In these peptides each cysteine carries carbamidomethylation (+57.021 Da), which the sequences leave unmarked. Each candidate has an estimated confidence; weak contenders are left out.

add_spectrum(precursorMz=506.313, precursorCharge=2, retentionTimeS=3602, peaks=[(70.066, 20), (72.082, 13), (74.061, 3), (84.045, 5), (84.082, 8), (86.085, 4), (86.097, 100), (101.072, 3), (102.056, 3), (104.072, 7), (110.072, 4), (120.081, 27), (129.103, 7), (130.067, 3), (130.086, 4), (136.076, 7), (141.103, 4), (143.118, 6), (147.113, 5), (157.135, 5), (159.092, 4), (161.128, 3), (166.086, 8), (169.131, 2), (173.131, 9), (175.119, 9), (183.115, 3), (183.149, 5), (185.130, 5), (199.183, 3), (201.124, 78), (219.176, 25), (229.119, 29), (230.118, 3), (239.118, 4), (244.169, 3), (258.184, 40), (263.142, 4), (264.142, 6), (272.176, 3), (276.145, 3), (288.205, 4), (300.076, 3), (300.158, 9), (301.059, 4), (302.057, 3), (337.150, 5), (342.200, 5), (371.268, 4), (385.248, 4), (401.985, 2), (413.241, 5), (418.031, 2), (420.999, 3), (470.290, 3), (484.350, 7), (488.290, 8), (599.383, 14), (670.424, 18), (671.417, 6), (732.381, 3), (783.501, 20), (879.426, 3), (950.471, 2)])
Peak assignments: none
Proposed sequence: none found
Precursor neutral mass: 1010.611 Da

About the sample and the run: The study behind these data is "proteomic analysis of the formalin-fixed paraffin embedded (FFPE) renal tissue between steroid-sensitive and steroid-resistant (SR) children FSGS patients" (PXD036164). Organism(s): Homo sapiens. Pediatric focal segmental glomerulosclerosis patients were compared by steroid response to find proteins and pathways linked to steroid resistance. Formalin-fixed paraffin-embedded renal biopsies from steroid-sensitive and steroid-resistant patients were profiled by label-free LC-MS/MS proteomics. FFPE sections deparaffinized (xylene, ethanol series), lysed/reduced/alkylated at 99°C, trypsin digested, C18 desalted; EASY-nLC 1200 C18 75 min gradient on Q Exactive HF-X, DDA, HCD. Digested with trypsin. Fragmentation type: HCD.